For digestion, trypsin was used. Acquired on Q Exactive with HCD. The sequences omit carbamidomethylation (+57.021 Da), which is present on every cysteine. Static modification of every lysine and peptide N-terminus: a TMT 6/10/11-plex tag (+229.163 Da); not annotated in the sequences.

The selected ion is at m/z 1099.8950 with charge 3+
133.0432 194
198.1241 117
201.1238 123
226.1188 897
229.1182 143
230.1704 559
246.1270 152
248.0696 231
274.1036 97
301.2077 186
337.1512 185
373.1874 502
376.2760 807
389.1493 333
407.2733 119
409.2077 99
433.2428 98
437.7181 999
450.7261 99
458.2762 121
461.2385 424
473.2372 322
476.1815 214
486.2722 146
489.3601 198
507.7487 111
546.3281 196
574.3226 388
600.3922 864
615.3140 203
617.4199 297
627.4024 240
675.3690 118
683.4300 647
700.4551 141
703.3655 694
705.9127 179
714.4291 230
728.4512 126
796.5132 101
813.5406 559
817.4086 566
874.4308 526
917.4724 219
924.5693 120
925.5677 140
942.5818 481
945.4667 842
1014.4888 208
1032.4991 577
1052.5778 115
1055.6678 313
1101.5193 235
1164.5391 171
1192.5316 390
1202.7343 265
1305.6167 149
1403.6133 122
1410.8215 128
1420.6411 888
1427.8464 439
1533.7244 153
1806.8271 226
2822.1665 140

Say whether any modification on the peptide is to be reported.
Yes. What should be reported: oxidation on M22.

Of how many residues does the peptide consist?
It has 25 residues.

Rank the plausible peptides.
1. ACIENGASCIDISGEPQFLELM[Oxidation]QLK (prob. 99%)

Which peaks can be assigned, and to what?
376.2760 [y_1], 489.3601 [y_2], 617.4199 [y_3], 301.2077 [b_1], 461.2385 [b_2], 574.3226 [b_3], 703.3655 [b_4], 817.4086 [b_5], 874.4308 [b_6], 945.4667 [b_7], 1032.4991 [b_8], 1192.5316 [b_9], 1305.6167 [b_10], 1420.6411 [b_11], 1533.7244 [b_12], 1806.8271 [b_15], 600.3922 [y_3-NH3], 700.4551 [y_4-CH4SO], 813.5406 [y_5-CH4SO], 942.5818 [y_6-CH4SO], 1055.6678 [y_7-CH4SO], 1202.7343 [y_8-CH4SO], 1427.8464 [y_10-CH4SO], 1014.4888 [b_8-H2O], 1403.6133 [b_11-NH3], 433.2428 [a_2], 546.3281 [a_3], 675.3690 [a_4], 917.4724 [a_7], 1164.5391 [a_9], 198.1241 [int(PQ-CO)], 201.1238 [int(IS)], 226.1188 [int(PQ)], 229.1182 [int(ID)], 248.0696 [int(SC)], 274.1036 [int(SGE)], 373.1874 [int(PQF)], 389.1493 [int(CID)], 476.1815 [int(SCID)], 486.2722 [int(PQFL)], 615.3140 [int(PQFLE)], 133.0432 [C(cam) immonium], 230.1704 [cleaved tag]

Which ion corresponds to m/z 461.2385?
The peak at m/z 461.2385 comes from b_2, that is, the first 2 residues (AC), charge 1+.

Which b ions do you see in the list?
b1, b2, b3, b4, b5, b6, b7, b8, b9, b10, b11, b12 and b15.

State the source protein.
Saccharopine dehydrogenase-like oxidoreductase (SCCPDH, Q8NBX0), residues 112 to 136.

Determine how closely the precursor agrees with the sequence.
That is an error of +4.1 ppm, since the calculated m/z is 1099.8905.